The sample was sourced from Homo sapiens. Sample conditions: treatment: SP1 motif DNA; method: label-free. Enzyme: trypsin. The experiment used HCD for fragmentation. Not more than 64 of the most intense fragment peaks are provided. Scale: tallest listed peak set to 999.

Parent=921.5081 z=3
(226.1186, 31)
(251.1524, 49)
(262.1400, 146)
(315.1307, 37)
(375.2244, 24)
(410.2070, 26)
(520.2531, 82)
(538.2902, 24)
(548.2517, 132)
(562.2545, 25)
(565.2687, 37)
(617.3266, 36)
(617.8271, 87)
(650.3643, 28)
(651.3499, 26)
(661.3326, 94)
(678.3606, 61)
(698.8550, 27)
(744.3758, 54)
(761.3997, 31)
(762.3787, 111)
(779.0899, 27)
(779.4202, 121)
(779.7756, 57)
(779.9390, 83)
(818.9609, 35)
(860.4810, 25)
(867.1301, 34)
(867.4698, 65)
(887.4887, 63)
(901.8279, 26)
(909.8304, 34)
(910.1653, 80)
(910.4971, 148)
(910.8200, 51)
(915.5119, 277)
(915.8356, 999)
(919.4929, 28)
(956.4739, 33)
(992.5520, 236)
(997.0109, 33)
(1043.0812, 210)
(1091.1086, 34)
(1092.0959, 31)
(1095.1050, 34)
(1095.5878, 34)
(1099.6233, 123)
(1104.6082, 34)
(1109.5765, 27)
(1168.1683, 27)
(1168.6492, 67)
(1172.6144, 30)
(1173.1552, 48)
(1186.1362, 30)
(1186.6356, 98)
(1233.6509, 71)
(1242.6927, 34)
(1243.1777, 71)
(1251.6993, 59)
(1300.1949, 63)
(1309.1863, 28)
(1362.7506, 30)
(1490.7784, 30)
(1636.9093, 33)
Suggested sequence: QGELHLTPLHGILQLRPSFSYLDK
Probability: 90%
Other candidates: n/a
Modified residues: none
Backbone bonds with an ion: 11 of 23
Protein: DNA-directed RNA polymerase III subunit RPC5 (POLR3E, Q9NVU0)
Residues: 121-144
Order not fixed by the main ion series: Q1-E3, P8-L9, G11-R16, P17-S20, D23-K24
Fragment ions:
int. LH: 251.1524
y2: 262.1400
b3: 315.1307
y3: 375.2244
b4-H2O: 410.2070
y4: 538.2902
b5-NH3: 548.2517
b5: 565.2687
a6: 650.3643
b6-NH3: 661.3326
b6: 678.3606
b7-H2O: 761.3997
b7-NH3: 762.3787
y14^2: 818.9609
y15^2: 887.4887
p-H2O^3: 915.5119
p-NH3^3: 915.8356
y8: 956.4739
y17^2: 992.5520
y18^2: 1043.0812
y19-NH3^2: 1091.1086
y19^2: 1099.6233
b20-NH3^2: 1104.6082
b10-NH3: 1109.5765
y20^2: 1168.1683
b21-NH3^2: 1186.1362
b22-NH3^2: 1242.6927
b23-NH3^2: 1300.1949
y14: 1636.9093